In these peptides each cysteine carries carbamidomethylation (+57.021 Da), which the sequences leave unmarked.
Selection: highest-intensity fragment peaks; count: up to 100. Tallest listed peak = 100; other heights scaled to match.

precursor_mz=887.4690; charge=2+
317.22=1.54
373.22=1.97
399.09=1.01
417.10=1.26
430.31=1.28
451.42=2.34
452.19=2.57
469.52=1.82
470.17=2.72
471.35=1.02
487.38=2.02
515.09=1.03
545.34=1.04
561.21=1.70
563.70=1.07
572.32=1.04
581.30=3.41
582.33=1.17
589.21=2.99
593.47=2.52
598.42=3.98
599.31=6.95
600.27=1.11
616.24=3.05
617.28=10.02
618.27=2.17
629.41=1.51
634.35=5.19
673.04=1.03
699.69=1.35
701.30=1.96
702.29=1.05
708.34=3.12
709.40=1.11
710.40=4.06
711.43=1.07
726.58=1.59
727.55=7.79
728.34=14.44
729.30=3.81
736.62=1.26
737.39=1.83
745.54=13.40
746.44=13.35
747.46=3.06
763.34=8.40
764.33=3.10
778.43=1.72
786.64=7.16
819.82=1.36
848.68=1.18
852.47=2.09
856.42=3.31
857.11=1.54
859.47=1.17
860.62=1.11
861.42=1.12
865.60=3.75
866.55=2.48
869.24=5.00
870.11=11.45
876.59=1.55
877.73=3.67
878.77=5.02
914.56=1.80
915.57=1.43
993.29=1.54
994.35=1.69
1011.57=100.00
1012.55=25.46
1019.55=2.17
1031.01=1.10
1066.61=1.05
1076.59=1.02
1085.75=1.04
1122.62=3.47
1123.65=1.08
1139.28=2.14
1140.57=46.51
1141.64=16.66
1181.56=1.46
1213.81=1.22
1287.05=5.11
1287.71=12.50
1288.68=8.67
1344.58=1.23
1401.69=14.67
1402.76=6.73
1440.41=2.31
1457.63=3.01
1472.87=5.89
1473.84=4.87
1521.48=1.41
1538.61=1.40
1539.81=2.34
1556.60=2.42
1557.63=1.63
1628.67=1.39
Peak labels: 634.35 is y5, 763.34 is y6, 1288.68 is y11, 1401.69 is y12, 1472.87 is y13, 599.31 is b6, 1011.57 is b10, 1140.57 is b11, 617.28 is y5-17, 745.54 is y6-18, 581.30 is b6-18, 1122.62 is b11-18, 728.34 is y13-18^2 or y13-17^2, 582.33 is b6-18 13C, 600.27 is b6 13C, 618.27 is y5-17 13C, 764.33 is y6 13C, 1012.55 is b10 13C, 1123.65 is b11-18 13C, 1141.64 is b11 13C, 1402.76 is y12 13C, 1473.84 is y13 13C
Candidate: LMGALLDEAPEHPKPR (90%)
Precursor error: -0.5 ppm; Protein: Transcriptional activator (DAL82, A6ZSG6); Neutral mass: 1772.923 Da

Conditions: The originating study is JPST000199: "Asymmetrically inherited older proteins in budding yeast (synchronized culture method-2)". This one is from Saccharomyces cerevisiae. Conditions of this sample: run type: fraction series; material: mother cells; time: one synchronized cell cycle from virgin G1 cells; fraction: 4. The enzyme used for digestion was trypsin. The instrument was LTQ Orbitrap. Fragments were measured at unit resolution, so match them within 0.5 m/z.